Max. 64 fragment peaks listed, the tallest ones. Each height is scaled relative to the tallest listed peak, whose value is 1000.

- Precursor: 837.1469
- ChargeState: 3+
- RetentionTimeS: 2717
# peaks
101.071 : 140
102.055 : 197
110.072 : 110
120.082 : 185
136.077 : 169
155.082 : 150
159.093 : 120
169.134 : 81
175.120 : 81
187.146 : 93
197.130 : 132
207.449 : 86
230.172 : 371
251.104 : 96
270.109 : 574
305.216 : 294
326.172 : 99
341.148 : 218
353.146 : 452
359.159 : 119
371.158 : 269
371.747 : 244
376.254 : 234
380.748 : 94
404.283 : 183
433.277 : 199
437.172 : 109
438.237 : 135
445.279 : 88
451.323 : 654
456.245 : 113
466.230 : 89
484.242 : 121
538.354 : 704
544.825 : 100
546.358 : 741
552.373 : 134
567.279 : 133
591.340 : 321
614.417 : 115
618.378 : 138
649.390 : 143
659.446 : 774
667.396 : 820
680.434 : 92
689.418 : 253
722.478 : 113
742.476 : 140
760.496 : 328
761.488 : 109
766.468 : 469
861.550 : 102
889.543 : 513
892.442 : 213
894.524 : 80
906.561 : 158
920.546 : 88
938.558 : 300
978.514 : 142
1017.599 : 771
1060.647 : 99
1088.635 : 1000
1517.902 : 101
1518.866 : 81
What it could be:
#1 [TMTpro]-AGLLTEQAPGDTLTAVESK[TMTpro] (0.90)
Mods: a TMTpro tag on the N-terminus and a TMTpro tag on K19
Monoisotopic mass: 2508.3932 Da
Precursor mass error: +10.2 ppm
Bonds covered: 13 of 18
Protein match: Vacuolar protein sorting-associated protein 33B (Vps33b, P59016)
Location: 440-458
Observed mass: 2508.419 Da
Peak assignments: y1 +K[TMTpro] 451.323, y2 +S 538.354, y3 +E 667.396, y4 +V 766.468, y6 +TA 938.558, b1 +[TMTpro]-A 376.254, b2 +G 433.277, b3 +L 546.358, b4 +L 659.446, b5 +T 760.496, b6 +E 889.543, b7 +Q 1017.599, b8 +A 1088.635, y3-18 649.390, y6-18 920.546, b5-18 742.476, a8 1060.647, int PG 155.082, int PGD 270.109, int APGD 341.148, int TEQ 359.159, int PGDT 371.158, int PGDTL 484.242, Q immonium 101.071, E immonium 102.055, whole tag 305.216

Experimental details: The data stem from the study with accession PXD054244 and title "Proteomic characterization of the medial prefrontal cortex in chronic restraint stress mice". The sample originates from Mus musculus. Recorded for this sample: material: medial prefrontal cortex. Protein digestion was performed with trypsin. Measurements were performed with Orbitrap Fusion Lumos as the instrument.